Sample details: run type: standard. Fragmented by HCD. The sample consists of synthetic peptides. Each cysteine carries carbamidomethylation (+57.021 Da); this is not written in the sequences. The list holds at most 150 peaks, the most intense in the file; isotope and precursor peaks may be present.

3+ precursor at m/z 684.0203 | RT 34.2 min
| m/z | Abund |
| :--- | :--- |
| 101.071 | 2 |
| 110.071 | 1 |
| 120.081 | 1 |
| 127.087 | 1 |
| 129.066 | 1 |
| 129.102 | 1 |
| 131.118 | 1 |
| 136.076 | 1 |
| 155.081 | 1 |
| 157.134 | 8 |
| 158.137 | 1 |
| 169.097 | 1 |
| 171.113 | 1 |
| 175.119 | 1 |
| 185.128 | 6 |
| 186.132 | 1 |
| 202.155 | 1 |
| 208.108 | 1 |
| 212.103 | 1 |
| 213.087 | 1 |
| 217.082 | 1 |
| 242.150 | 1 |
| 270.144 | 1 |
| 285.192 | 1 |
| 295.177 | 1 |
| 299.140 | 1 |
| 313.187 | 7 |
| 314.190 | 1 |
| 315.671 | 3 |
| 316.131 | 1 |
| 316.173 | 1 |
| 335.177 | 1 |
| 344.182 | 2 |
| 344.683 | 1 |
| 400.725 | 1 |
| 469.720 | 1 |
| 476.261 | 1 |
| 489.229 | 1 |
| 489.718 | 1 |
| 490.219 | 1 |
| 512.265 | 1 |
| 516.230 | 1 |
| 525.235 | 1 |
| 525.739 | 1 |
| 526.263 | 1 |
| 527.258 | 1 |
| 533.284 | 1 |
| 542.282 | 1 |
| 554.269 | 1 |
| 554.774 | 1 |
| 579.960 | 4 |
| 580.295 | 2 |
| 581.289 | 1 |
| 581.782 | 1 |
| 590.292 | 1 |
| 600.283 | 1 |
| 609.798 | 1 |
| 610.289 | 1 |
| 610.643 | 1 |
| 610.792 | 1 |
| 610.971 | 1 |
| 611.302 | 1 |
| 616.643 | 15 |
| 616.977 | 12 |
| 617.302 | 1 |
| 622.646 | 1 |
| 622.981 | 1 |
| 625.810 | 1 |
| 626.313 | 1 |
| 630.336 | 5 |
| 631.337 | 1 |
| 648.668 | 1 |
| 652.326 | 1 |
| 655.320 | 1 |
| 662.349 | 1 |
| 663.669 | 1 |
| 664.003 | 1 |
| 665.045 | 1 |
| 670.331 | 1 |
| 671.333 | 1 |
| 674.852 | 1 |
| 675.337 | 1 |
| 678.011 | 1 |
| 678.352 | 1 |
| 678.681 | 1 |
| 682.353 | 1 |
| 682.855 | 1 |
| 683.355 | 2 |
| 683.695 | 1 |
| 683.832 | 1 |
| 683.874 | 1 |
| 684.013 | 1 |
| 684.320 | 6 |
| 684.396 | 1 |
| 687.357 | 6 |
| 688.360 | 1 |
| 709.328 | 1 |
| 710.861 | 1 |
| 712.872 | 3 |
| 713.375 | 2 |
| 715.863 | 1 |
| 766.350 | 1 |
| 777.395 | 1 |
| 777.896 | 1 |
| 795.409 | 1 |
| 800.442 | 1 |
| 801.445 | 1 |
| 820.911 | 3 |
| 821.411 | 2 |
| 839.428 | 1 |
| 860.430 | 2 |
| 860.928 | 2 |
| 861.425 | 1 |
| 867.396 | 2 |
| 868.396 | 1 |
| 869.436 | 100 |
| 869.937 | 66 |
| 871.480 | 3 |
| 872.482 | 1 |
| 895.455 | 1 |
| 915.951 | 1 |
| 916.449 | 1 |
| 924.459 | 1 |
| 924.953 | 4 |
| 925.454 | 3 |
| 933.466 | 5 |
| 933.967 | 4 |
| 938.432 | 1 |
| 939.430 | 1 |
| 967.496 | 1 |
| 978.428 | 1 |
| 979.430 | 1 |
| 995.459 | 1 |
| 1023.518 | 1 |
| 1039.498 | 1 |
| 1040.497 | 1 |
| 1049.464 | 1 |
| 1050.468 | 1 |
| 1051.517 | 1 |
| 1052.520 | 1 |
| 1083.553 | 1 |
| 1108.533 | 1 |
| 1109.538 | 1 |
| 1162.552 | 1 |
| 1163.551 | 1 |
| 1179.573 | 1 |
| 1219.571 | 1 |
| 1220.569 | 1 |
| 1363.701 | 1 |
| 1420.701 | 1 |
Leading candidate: ALQPSEGRAGPDALGPGPFGR
Posterior probability: 90%
Competing matches: none
Calculated mass: 2049.0392 Da; Intensity explained: 80%; Neutral mass: 2049.039 Da
Annotated peaks: y1 175.119 | y4 476.261 | y5 533.284 | y6 630.336 | y6++ 315.671 | y7 687.357 | y7++ 344.182 | y8 800.442 | y8++ 400.725 | y9 871.480 | y11 1083.553 | y11++ 542.282 | y15++ 712.872 | y16++ 777.395 | y17++ 820.911 | y18++ 869.436 | y18+++ 579.960 | y19++ 933.466 | y19+++ 622.646 | b2 185.128 | b3 313.187 | b10 967.496 | b12 1179.573 | b12++ 590.292 | b13++ 625.810 | b14 1363.701 | b14++ 682.353 | b15++ 710.861 | y7-NH3 670.331 | y18-H2O++ 860.430 | y18-NH3++ 860.928 | y19-H2O++ 924.459 | y19-NH3++ 924.953 | b3-H2O 295.177 | b12-NH3 1162.552 | b12-H2O++ 581.289 | b12-NH3++ 581.782 | b13-NH3++ 617.302 | a2 157.134 | a3 285.192 | parent-H2O+++ 678.011 | internal-GP-CO 127.087 | internal-AG 129.066 | internal-GP 155.081 | internal-LG 171.113 | internal-GPG 212.103 | internal-PD 213.087 | internal-SE 217.082 | internal-LQ 242.150 | internal-PSEGR 527.258 | imm(Q) 101.071 | imm(F) 120.081 | a2 iso1 158.137 | b2 iso1 186.132 | b3 iso1 314.190 | y6++ iso1 316.173 | y7++ iso1 344.683 | y18+++ iso1 580.295 | y19+++ iso1 622.981 | b13++ iso1 626.313 | y6 iso1 631.337 | y7-NH3 iso1 671.333 | b14++ iso1 682.855 | y7 iso1 688.360 | y15++ iso1 713.375 | y16++ iso1 777.896 | y8 iso1 801.445 | y17++ iso1 821.411 | y18-NH3++ iso1 861.425 | y18++ iso1 869.937 | y9 iso1 872.482 | y19-NH3++ iso1 925.454 | y19++ iso1 933.967 | b12-NH3 iso1 1163.551